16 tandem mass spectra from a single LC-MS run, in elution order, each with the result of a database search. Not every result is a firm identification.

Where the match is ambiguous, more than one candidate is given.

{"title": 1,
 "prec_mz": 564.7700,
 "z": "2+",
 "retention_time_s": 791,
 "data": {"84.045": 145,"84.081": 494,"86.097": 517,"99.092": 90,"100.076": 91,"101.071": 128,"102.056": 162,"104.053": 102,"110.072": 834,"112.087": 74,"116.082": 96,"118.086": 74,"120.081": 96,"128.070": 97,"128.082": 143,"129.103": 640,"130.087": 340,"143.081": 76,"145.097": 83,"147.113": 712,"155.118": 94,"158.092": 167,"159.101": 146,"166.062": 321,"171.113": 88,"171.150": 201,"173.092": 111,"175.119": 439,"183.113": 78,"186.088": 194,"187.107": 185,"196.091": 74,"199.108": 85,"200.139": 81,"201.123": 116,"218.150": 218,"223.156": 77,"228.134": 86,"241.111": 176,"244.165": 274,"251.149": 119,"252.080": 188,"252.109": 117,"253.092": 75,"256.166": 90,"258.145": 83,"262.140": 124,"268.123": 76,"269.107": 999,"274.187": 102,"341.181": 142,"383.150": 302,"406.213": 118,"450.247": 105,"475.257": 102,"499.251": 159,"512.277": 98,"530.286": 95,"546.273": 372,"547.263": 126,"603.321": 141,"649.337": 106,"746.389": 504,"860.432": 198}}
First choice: MHNPGK(+58.01)GMAK (0.75)
Identified fragments: [(147.113, "y_1"), (218.150, "y_2"), (406.213, "y_4"), (649.337, "y_6"), (746.389, "y_7"), (860.432, "y_8"), (499.251, "y_9^2"), (269.107, "b_2"), (383.150, "b_3"), (129.103, "y_1-H2O"), (130.087, "y_1-NH3"), (200.139, "y_2-H2O"), (201.123, "y_2-NH3"), (241.111, "a_2"), (341.181, "int PGK(+58.01)"), (84.081, "imm K-NH3"), (104.053, "imm M"), (110.072, "imm H")]

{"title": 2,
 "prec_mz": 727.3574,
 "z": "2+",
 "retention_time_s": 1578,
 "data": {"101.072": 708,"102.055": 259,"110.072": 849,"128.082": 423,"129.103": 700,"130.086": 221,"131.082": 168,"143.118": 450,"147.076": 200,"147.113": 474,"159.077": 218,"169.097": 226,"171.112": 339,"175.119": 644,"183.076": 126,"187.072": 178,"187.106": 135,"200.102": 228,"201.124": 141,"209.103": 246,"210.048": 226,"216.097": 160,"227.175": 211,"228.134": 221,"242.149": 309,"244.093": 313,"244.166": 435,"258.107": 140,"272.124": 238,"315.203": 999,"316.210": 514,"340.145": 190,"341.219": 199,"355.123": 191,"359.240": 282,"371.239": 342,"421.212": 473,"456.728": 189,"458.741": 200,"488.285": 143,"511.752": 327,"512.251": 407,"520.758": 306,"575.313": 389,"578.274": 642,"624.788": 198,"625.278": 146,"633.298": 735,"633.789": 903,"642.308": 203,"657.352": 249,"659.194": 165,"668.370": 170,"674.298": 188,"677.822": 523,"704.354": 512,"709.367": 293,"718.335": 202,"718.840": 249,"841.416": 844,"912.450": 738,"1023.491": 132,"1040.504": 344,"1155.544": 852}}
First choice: VAQN(+0.98)QAHESELAR (0.99)
Mods: deamidation on N4 | Calculated monoisotopic mass: 1452.6957 Da | Intensity explained: 59%
Identified fragments: [(175.119, "y_1"), (359.240, "y_3"), (488.285, "y_4"), (575.313, "y_5"), (704.354, "y_6"), (841.416, "y_7"), (421.212, "y_7^2"), (912.450, "y_8"), (456.728, "y_8^2"), (1040.504, "y_9"), (520.758, "y_9^2"), (1155.544, "y_10"), (578.274, "y_10^2"), (642.308, "y_11^2"), (677.822, "y_12^2"), (171.112, "b_2"), (1023.491, "y_9-NH3"), (511.752, "y_9-H2O^2"), (512.251, "y_9-NH3^2"), (633.298, "y_11-H2O^2"), (633.789, "y_11-NH3^2"), (143.118, "a_2"), (718.840, "prec-NH3^2"), (200.102, "int AQ"), (209.103, "int AH"), (216.097, "int QN(+0.98)-CO"), (244.093, "int QN(+0.98)"), (101.072, "imm Q"), (102.055, "imm E"), (110.072, "imm H")]

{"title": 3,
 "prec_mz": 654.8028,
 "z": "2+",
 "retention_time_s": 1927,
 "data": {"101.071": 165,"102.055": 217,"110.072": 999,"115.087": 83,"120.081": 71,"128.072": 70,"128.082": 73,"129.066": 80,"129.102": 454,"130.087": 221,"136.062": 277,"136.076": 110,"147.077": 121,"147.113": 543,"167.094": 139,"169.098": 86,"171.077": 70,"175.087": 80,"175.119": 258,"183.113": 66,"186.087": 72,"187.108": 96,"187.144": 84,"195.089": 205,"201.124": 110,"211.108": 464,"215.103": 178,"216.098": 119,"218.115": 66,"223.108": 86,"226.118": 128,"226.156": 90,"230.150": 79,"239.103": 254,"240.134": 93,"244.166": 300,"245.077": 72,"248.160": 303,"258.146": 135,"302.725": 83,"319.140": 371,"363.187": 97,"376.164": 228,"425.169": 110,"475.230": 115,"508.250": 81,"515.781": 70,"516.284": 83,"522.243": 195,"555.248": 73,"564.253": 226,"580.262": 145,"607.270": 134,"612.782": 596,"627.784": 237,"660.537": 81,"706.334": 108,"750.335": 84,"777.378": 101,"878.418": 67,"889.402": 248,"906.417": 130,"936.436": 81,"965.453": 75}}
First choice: VDESTAVTSEN(+0.98)R (0.85)
Mods: deamidation on N11 | Calculated monoisotopic mass: 1307.5841 Da | Intensity explained: 11%
Identified fragments: [(175.119, "y_1"), (607.270, "y_5"), (706.334, "y_6"), (777.378, "y_7"), (878.418, "y_8"), (965.453, "y_9"), (215.103, "b_2"), (187.108, "a_2"), (102.055, "imm E")]

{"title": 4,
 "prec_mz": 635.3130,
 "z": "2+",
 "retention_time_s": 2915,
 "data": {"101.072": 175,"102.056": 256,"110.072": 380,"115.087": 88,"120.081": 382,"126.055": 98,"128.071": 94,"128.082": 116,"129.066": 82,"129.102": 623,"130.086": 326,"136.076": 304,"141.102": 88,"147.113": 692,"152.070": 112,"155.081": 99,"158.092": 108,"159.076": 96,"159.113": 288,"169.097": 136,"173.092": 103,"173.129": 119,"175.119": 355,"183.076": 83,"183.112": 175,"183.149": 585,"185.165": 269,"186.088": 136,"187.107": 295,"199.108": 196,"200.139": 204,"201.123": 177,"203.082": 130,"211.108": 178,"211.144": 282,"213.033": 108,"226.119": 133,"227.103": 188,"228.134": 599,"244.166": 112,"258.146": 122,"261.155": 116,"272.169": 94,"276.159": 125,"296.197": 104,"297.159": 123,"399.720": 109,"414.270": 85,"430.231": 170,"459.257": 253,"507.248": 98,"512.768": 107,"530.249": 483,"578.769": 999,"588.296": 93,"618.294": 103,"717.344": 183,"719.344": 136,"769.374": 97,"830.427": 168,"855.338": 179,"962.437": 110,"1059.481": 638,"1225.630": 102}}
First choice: LPPQN(+0.98)TGMGPEK (0.75) / LPPQ(+0.98)NTGMGPEK (0.25)
Identified fragments (top candidate): [(147.113, "y_1"), (276.159, "y_2"), (430.231, "y_4"), (618.294, "y_6"), (719.344, "y_7"), (962.437, "y_9"), (1059.481, "y_10"), (530.249, "y_10^2"), (578.769, "y_11^2"), (211.144, "b_2"), (129.102, "y_1-H2O"), (130.086, "y_1-NH3"), (258.146, "y_2-H2O"), (183.149, "a_2"), (101.072, "imm Q"), (102.056, "imm E")]

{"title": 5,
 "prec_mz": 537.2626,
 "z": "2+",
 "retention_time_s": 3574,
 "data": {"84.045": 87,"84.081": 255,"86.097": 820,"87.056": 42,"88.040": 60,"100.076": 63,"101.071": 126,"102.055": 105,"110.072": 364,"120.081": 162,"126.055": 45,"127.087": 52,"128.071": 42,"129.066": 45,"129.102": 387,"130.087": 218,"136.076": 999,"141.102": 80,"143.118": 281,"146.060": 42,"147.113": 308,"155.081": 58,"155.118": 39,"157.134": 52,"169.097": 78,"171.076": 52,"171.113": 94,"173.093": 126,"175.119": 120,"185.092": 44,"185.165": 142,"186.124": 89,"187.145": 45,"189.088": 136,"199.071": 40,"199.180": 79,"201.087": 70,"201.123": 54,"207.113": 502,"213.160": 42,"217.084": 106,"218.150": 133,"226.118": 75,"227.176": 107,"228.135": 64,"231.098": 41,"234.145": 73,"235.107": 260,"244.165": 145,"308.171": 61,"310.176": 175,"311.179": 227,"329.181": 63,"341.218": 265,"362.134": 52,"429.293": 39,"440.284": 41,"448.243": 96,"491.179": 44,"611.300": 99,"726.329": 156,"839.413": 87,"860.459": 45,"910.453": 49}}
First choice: YALN(+0.98)YTEAK (0.99)
Mods: deamidation on N4 | Calculated monoisotopic mass: 1072.5077 Da | Intensity explained: 55%
Identified fragments: [(147.113, "y_1"), (218.150, "y_2"), (448.243, "y_4"), (611.300, "y_5"), (726.329, "y_6"), (839.413, "y_7"), (910.453, "y_8"), (235.107, "b_2"), (129.102, "y_1-H2O"), (130.087, "y_1-NH3"), (201.123, "y_2-NH3"), (329.181, "y_3-H2O"), (207.113, "a_2"), (173.093, "int EA-CO"), (201.087, "int EA"), (231.098, "int TE"), (84.045, "imm E-H2O"), (84.081, "imm K-NH3"), (86.097, "imm L/I"), (102.055, "imm E"), (136.076, "imm Y")]

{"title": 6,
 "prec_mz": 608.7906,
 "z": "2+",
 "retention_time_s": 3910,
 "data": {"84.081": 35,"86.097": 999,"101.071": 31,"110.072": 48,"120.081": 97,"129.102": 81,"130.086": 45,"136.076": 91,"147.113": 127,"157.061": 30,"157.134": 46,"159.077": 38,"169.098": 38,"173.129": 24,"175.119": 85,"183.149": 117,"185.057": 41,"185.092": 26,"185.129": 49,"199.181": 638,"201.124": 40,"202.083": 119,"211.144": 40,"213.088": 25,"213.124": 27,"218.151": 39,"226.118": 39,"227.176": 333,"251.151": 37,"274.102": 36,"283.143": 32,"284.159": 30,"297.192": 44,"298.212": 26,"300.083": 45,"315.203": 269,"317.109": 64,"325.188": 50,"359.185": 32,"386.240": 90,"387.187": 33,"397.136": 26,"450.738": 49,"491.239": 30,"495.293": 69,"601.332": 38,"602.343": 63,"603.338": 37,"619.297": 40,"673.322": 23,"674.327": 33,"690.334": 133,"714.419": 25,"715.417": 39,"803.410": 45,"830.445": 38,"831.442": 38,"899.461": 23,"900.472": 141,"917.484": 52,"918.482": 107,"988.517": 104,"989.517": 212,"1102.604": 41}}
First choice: SNDPIAQNW(+15.99)R (0.75)
Identified fragments: [(175.119, "y_1"), (491.239, "y_3"), (619.297, "y_4"), (690.334, "y_5"), (803.410, "y_6"), (900.472, "y_7"), (450.738, "y_7^2"), (202.083, "b_2"), (317.109, "b_3"), (359.185, "y_2-H2O"), (185.057, "b_2-NH3"), (300.083, "b_3-NH3"), (397.136, "b_4-NH3"), (86.097, "imm L/I"), (101.071, "imm Q")]

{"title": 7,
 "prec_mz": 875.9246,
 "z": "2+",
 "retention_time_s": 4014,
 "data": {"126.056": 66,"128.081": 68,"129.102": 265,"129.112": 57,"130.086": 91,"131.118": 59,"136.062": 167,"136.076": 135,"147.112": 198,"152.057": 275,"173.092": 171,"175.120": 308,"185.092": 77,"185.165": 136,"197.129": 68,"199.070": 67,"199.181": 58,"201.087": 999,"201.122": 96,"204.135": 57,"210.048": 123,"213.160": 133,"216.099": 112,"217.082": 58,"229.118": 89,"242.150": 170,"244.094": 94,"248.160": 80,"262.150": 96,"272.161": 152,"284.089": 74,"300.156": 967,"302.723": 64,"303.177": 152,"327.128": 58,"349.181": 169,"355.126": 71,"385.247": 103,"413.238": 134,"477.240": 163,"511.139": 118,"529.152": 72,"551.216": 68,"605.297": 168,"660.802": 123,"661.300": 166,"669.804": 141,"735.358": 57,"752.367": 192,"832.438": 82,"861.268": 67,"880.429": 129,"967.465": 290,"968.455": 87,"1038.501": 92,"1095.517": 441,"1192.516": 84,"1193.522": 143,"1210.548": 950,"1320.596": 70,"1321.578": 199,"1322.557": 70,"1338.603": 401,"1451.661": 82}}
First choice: AEVLQN(+0.98)GASQFQQSSR (0.99)
Mods: deamidation on N6 | Calculated monoisotopic mass: 1749.8282 Da | Intensity explained: 73%
Identified fragments: [(175.120, "y_1"), (262.150, "y_2"), (349.181, "y_3"), (477.240, "y_4"), (605.297, "y_5"), (752.367, "y_6"), (880.429, "y_7"), (967.465, "y_8"), (1038.501, "y_9"), (1095.517, "y_10"), (1210.548, "y_11"), (1338.603, "y_12"), (669.804, "y_12^2"), (1451.661, "y_13"), (201.087, "b_2"), (300.156, "b_3"), (413.238, "b_4"), (1192.516, "y_11-H2O"), (1193.522, "y_11-NH3"), (1320.596, "y_12-H2O"), (1321.578, "y_12-NH3"), (660.802, "y_12-H2O^2"), (661.300, "y_12-NH3^2"), (173.092, "a_2"), (272.161, "a_3"), (385.247, "a_4"), (185.165, "int VL-CO"), (201.122, "int EV-CO"), (213.160, "int VL"), (216.099, "int SQ"), (229.118, "int EV"), (242.150, "int LQ"), (244.094, "int QN(+0.98)"), (129.112, "imm R")]

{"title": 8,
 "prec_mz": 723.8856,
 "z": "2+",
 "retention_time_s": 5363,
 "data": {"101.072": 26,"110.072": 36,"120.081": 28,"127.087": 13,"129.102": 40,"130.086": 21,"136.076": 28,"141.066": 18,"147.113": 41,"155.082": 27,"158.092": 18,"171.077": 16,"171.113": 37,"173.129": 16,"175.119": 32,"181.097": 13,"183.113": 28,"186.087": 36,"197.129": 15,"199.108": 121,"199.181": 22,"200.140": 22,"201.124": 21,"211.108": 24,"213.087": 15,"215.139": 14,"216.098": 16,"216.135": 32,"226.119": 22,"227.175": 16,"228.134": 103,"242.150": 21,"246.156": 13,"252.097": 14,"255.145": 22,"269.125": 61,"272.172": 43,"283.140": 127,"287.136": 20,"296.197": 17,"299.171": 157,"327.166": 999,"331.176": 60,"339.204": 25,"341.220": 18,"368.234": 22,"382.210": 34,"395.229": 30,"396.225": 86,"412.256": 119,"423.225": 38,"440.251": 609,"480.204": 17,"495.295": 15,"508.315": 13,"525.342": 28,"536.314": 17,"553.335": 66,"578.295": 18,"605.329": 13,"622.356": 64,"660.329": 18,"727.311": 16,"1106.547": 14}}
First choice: LNLANTEITQW(+15.99)K (0.40)
Identified fragments: [(147.113, "y_1"), (578.295, "y_4"), (1106.547, "y_9"), (228.134, "b_2"), (341.220, "b_3"), (412.256, "b_4"), (129.102, "y_1-H2O"), (130.086, "y_1-NH3"), (331.176, "y_2-H2O"), (211.108, "b_2-NH3"), (395.229, "b_4-NH3"), (200.140, "a_2"), (101.072, "imm Q")]

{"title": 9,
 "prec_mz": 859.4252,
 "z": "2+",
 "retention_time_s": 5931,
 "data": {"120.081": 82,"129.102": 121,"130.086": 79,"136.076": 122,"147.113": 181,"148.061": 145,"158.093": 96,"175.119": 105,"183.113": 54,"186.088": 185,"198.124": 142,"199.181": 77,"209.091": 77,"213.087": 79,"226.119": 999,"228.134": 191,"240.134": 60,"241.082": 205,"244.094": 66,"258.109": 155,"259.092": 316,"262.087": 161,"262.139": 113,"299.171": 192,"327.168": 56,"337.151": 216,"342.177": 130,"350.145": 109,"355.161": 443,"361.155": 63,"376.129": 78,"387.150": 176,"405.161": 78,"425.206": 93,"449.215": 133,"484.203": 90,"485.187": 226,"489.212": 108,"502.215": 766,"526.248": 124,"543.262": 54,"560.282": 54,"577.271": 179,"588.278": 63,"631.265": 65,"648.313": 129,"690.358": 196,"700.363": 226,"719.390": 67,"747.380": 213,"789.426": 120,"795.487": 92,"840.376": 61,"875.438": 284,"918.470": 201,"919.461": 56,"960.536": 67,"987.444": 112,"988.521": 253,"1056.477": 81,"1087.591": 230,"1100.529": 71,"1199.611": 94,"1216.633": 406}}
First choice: NALPDHVQIVEPQEE (0.99)
Mods: none | Calculated monoisotopic mass: 1716.8319 Da | Intensity explained: 50% | Specificity: one end was not made by the enzyme
Identified fragments: [(148.061, "y_1"), (405.161, "y_3"), (502.215, "y_4"), (186.088, "b_2"), (299.171, "b_3"), (648.313, "b_6"), (747.380, "b_7"), (875.438, "b_8"), (988.521, "b_9"), (1087.591, "b_10"), (1216.633, "b_11"), (259.092, "y_2-H2O"), (387.150, "y_3-H2O"), (484.203, "y_4-H2O"), (485.187, "y_4-NH3"), (1199.611, "b_11-NH3"), (158.093, "a_2"), (337.151, "int EPQ-H2O"), (350.145, "int PDH"), (355.161, "int EPQ"), (449.215, "int PDHV"), (577.271, "int PDHVQ"), (690.358, "int PDHVQI")]

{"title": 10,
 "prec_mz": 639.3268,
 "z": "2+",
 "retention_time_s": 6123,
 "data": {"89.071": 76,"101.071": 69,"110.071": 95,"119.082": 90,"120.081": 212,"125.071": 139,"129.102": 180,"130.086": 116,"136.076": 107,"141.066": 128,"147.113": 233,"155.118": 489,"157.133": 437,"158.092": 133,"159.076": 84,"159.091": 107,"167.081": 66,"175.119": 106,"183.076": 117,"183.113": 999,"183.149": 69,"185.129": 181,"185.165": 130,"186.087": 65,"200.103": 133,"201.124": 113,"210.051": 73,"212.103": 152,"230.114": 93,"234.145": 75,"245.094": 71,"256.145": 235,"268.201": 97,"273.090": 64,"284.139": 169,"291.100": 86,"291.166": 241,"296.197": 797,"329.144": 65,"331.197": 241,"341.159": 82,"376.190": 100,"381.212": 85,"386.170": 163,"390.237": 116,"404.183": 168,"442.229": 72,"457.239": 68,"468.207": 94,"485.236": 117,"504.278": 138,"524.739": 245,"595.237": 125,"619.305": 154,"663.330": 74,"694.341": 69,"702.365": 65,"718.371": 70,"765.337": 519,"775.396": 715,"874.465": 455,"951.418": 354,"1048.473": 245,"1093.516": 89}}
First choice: KDLGVSEGGGSGSK (0.25) / QIAETKTEDGGK as its M+1 isotope (0.25)
Identified fragments (top candidate): [(147.113, "y_1"), (234.145, "y_2"), (291.166, "y_3"), (765.337, "y_9"), (129.102, "y_1-H2O"), (130.086, "y_1-NH3"), (485.236, "b_11-H2O^2")]

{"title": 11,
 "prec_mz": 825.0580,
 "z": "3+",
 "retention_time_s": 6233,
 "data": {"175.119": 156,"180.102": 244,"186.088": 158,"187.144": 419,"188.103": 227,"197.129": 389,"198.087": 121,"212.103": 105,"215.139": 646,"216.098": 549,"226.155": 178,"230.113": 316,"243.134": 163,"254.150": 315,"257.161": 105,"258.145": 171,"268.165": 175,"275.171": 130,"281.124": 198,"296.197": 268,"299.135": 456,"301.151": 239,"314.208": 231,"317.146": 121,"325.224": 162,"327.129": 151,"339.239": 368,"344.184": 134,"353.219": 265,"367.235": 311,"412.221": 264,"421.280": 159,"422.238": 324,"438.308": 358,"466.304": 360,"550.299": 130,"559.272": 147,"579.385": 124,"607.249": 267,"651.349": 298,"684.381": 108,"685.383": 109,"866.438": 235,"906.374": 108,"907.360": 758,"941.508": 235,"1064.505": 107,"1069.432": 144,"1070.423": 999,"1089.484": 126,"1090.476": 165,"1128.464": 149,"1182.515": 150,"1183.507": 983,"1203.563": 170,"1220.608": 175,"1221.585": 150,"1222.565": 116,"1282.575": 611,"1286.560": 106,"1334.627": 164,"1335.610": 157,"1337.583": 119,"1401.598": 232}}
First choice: NTTIEITQAVDGTDM(+15.99)SQTQFQK as its M+1 isotope (0.90)
Mods: oxidation on M15 | Calculated monoisotopic mass: 2471.1486 Da | Intensity explained: 26%
Identified fragments: [(275.171, "y_2"), (422.238, "y_3"), (550.299, "y_4"), (651.349, "y_5"), (866.438, "y_7"), (1286.560, "y_11"), (1401.598, "y_12"), (216.098, "b_2"), (317.146, "b_3"), (559.272, "b_5"), (257.161, "y_2-H2O"), (258.145, "y_2-NH3"), (1064.505, "y_9-CH4SO"), (1222.565, "y_11-CH4SO"), (198.087, "b_2-H2O"), (299.135, "b_3-H2O"), (412.221, "b_4-H2O"), (188.103, "a_2"), (301.151, "int TQA"), (344.184, "int TIE")]

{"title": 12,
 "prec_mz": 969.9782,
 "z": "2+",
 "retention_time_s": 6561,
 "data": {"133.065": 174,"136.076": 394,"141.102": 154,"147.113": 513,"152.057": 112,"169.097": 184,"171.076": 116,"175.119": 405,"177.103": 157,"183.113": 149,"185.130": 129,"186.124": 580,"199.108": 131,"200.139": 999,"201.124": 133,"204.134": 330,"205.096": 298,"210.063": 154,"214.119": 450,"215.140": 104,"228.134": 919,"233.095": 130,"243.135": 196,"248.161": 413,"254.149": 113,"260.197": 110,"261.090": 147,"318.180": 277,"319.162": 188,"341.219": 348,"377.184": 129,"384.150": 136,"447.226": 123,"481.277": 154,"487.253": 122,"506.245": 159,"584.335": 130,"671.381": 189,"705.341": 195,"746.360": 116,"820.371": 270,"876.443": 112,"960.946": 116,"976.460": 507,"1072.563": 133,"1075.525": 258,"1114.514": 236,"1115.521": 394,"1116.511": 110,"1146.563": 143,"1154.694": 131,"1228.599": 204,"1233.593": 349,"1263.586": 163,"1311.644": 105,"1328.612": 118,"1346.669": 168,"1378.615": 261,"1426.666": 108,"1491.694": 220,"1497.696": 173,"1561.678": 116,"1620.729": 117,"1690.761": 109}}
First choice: GFLELDQQMRVDEETK as its M+1 isotope (0.90)
Mods: none | Calculated monoisotopic mass: 1936.9200 Da | Intensity explained: 22%
Identified fragments: [(147.113, "y_1"), (248.161, "y_2"), (506.245, "y_4"), (876.443, "y_7"), (1263.586, "y_10"), (1378.615, "y_11"), (1491.694, "y_12"), (746.360, "y_12^2"), (1620.729, "y_13"), (205.096, "b_2"), (318.180, "b_3"), (447.226, "b_4"), (1690.761, "b_14"), (177.103, "a_2"), (960.946, "prec-NH3^2")]

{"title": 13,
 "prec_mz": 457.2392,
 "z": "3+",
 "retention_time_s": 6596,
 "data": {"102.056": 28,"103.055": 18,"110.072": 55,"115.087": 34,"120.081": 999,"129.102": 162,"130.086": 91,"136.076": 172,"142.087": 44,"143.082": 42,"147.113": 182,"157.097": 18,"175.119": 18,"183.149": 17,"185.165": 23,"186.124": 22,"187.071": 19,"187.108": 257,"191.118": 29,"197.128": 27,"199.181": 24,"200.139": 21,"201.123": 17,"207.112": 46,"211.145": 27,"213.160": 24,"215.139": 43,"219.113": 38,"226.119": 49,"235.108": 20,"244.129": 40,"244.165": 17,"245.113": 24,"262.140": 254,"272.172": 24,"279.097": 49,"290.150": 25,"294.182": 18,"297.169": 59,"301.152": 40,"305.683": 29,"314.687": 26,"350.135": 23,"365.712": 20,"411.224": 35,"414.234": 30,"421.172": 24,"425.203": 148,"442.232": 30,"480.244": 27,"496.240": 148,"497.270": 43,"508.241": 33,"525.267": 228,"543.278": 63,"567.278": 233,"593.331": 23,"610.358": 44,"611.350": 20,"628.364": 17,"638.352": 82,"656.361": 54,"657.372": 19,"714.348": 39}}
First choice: ELK(+58.01)NIFAAYDK (0.70)
Identified fragments: [(147.113, "y_1"), (262.140, "y_2"), (425.203, "y_3"), (496.240, "y_4"), (567.278, "y_5"), (714.348, "y_6"), (543.278, "b_4"), (656.361, "b_5"), (129.102, "y_1-H2O"), (130.086, "y_1-NH3"), (244.129, "y_2-H2O"), (245.113, "y_2-NH3"), (411.224, "b_3-H2O"), (525.267, "b_4-H2O"), (638.352, "b_5-H2O"), (102.056, "a_1"), (215.139, "a_2"), (628.364, "a_5"), (115.087, "int AA-CO"), (143.082, "int AA"), (191.118, "int FA-CO"), (207.112, "int AY-CO"), (219.113, "int FA"), (235.108, "int AY"), (279.097, "int YD"), (290.150, "int FAA"), (301.152, "int K(+58.01)N"), (350.135, "int AYD"), (414.234, "int LK(+58.01)N"), (421.172, "int AAYD"), (120.081, "imm F"), (136.076, "imm Y")]

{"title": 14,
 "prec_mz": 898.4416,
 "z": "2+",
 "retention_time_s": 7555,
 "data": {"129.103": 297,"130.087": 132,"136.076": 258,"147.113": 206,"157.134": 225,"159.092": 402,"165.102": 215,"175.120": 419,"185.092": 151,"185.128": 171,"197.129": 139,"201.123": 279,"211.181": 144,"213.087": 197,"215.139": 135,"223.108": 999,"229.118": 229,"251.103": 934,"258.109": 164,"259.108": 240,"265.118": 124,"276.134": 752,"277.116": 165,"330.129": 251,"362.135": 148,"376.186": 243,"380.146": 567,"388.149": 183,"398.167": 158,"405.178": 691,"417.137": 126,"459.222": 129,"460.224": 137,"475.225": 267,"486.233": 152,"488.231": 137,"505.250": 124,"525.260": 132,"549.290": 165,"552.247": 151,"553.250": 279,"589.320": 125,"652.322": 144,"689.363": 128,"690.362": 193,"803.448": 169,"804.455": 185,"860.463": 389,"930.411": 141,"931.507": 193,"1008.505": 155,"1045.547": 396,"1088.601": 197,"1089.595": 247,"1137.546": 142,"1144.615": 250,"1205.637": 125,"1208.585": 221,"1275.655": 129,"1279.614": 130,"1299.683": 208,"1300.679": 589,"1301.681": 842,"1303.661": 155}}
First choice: GMTETMVNAPIEFAQR as its M+1 isotope (0.75)
Identified fragments: [(175.120, "y_1"), (860.463, "y_7"), (931.507, "y_8"), (1045.547, "y_9"), (1144.615, "y_10"), (1275.655, "y_11")]

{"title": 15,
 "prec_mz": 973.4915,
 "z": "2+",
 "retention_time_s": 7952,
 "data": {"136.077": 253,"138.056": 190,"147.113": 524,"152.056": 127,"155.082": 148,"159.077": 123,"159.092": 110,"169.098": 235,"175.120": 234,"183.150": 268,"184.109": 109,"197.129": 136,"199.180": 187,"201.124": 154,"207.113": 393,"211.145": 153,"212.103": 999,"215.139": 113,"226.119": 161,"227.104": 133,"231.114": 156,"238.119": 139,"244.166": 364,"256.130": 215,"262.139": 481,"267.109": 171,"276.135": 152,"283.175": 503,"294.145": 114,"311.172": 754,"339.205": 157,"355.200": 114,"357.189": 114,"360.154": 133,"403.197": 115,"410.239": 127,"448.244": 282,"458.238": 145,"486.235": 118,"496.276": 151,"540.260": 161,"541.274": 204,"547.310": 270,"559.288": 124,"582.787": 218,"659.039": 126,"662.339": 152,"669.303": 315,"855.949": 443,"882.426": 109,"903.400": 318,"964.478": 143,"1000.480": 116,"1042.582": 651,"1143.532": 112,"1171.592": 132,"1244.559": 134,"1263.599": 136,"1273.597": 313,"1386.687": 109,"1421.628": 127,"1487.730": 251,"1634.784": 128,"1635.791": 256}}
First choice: SFPASFHEPGLLDVSVDK as its M+1 isotope (0.90)
Mods: none | Calculated monoisotopic mass: 1943.9629 Da | Intensity explained: 33%
Identified fragments: [(147.113, "y_1"), (262.139, "y_2"), (448.244, "y_4"), (547.310, "y_5"), (662.339, "y_6"), (1042.582, "y_10"), (855.949, "y_16^2"), (403.197, "b_4"), (903.400, "b_8"), (207.113, "a_2"), (964.478, "prec-NH3^2"), (238.119, "int PAS-H2O"), (256.130, "int PAS"), (496.276, "int PGLLD"), (540.260, "int PASFH"), (669.303, "int PASFHE")]

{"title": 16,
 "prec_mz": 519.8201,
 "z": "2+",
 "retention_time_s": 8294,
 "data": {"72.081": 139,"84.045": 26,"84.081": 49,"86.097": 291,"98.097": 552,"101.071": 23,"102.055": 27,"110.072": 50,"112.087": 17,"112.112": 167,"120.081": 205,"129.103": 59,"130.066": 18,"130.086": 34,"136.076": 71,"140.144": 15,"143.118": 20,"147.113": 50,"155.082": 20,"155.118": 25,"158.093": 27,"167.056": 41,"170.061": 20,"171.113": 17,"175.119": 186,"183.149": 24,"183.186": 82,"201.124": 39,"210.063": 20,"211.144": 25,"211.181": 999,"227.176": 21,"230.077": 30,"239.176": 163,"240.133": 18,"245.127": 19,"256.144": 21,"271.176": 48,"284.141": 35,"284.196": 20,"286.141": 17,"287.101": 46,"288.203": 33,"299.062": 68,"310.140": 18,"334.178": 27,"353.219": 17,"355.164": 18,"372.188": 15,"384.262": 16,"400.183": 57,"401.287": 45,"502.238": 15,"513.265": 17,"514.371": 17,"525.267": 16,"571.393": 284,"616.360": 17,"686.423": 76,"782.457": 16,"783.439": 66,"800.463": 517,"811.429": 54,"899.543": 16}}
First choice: (+26.02)-LVNDGLIIR (0.85)
Mods: an acetaldehyde adduct on the N-terminus | Calculated monoisotopic mass: 1037.6233 Da | Intensity explained: 65%
Identified fragments: [(175.119, "y_1"), (288.203, "y_2"), (401.287, "y_3"), (514.371, "y_4"), (571.393, "y_5"), (686.423, "y_6"), (800.463, "y_7"), (239.176, "b_2"), (353.219, "b_3"), (525.267, "b_5"), (158.093, "y_1-NH3"), (271.176, "y_2-NH3"), (384.262, "y_3-NH3"), (782.457, "y_7-H2O"), (783.439, "y_7-NH3"), (112.112, "a_1"), (211.181, "a_2"), (143.118, "int GL-CO"), (171.113, "int GL"), (227.176, "int LI"), (230.077, "int ND"), (284.196, "int GLI"), (286.141, "int DGL"), (287.101, "int NDG"), (400.183, "int NDGL"), (72.081, "imm V"), (86.097, "imm L/I"), (112.087, "imm R-NH3")]

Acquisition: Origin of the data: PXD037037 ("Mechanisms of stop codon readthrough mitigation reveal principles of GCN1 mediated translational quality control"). Species in the dataset: Caenorhabditis elegans and Homo sapiens. The study examines how metazoan cells clear proteins made by stop codon readthrough into the 3′UTR, involving the BAG6 chaperone complex and the ribosome collision sensor GCN1. Proteomics covers affinity pull-downs (GFP-Trap interactome and mRNA pull-down of a YFP reporter) from C. elegans and samples from human HEK293 cells. The peptides result from digestion with trypsin. Mass spectrometer: Q Exactive HF. Fragmentation method: HCD.